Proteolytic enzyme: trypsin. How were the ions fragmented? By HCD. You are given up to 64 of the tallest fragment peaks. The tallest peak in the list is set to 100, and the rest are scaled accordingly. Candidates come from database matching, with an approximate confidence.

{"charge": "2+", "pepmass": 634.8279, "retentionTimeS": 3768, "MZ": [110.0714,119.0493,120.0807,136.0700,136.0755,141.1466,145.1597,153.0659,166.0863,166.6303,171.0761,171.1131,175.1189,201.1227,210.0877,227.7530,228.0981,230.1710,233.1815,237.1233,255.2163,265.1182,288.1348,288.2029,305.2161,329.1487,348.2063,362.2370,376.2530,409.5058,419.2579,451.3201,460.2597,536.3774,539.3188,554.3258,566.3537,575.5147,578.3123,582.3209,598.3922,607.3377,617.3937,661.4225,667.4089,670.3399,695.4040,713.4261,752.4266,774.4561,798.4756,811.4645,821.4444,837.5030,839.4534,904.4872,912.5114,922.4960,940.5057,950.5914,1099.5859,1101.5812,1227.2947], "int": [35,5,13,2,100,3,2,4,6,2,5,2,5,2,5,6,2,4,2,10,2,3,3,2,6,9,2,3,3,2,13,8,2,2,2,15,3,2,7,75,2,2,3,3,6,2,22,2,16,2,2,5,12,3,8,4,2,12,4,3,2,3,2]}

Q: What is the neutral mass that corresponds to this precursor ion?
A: 1267.641 Da, where the mass equals 2 times (m/z − 1.00728).

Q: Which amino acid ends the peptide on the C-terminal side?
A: F, phenylalanine.

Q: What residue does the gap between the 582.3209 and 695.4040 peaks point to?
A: Gap 113.0831: leucine or isoleucine (L/I), residue mass 113.0841.

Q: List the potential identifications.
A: [TMTpro]-GGYIGSTYF
Match confidence: firm, 99%

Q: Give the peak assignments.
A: 120.08 = immonium F; 136.08 = immonium Y; 166.09 = y1; 171.11 = internal IG; 237.12 = internal TY-CO; 265.12 = internal TY; 305.22 = tag ion; 329.15 = y2; 362.24 = b1; 419.26 = b2; 554.33 = a3; 582.32 = b3; 667.41 = a4; 695.40 = b4; 752.43 = b5; 811.46 = a6; 821.44 = b6-H2O; 839.45 = b6; 912.51 = a7; 922.50 = b7-H2O; 940.51 = b7

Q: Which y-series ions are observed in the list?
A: y1 and y2.

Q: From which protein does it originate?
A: NEDD8-conjugating enzyme Ubc12 (UBE2M, P61081), residues 170 to 178.

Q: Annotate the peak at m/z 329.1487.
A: For m/z 329.1487, the assignment is y2: the last 2 residues (YF), charge 1+.